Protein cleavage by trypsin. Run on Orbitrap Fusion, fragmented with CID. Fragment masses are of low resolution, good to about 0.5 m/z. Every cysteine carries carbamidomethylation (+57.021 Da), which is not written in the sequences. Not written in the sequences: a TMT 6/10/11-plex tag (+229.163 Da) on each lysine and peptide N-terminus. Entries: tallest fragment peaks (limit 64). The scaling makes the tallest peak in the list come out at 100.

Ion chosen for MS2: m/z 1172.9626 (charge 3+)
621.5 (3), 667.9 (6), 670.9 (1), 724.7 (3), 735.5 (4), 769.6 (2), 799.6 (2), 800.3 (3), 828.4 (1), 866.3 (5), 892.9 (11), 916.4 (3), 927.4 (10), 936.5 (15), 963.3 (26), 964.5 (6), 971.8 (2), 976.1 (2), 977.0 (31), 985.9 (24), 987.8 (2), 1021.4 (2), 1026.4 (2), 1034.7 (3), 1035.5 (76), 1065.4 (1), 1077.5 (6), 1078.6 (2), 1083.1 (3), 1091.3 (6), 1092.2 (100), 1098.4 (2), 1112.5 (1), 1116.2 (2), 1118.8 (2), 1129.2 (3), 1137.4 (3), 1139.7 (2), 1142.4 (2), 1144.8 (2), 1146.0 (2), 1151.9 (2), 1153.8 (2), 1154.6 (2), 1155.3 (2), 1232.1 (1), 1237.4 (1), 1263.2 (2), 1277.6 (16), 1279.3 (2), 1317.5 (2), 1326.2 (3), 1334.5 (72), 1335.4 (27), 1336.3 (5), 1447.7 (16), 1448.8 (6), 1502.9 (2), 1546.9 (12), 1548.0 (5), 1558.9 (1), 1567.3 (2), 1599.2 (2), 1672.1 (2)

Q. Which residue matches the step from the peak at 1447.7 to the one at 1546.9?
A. With a residue mass of 99.1, valine (V) matches the gap of 99.2.

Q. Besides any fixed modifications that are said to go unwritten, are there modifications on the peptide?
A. No, none.

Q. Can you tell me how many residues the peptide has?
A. 28 residues long.

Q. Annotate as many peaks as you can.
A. 1092.2 b16^2+ | 1035.5 b15^2+ | 1334.5 y12 | 977.0 b14-H2O^2+ | 1335.4 y12 isotope | 963.3 y9 | 985.9 b14^2+ | 1447.7 y13 | 1277.6 b19^2+ | 936.5 b13^2+ | 1546.9 y14 | 892.9 b12^2+ | 927.4 b13-H2O^2+ | 1448.8 y13 isotope | 667.9 y12^2+ | 964.5 y9 isotope | 1077.5 y10 | 866.3 y8 | 1548.0 y14 isotope | 735.5 b9^2+ | 1083.1 b16-H2O^2+ | 916.4 b4 | 621.5 b7^2+ | 1326.2 b20^2+ | 1026.4 b15-H2O^2+ | 1078.6 y10 isotope

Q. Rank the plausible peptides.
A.
* ETVKPVEVEEGESVVLPCNPPPSAEPLR: firm

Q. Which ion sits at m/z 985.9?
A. mz=985.9; ion=b14^2+; description=the first 14 residues (ETVKPVEVEEGESV), charge 2+

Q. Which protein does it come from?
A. Neural cell adhesion molecule L1 (L1CAM, P32004), residues 141 to 168.

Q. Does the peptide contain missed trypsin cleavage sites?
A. No site was missed.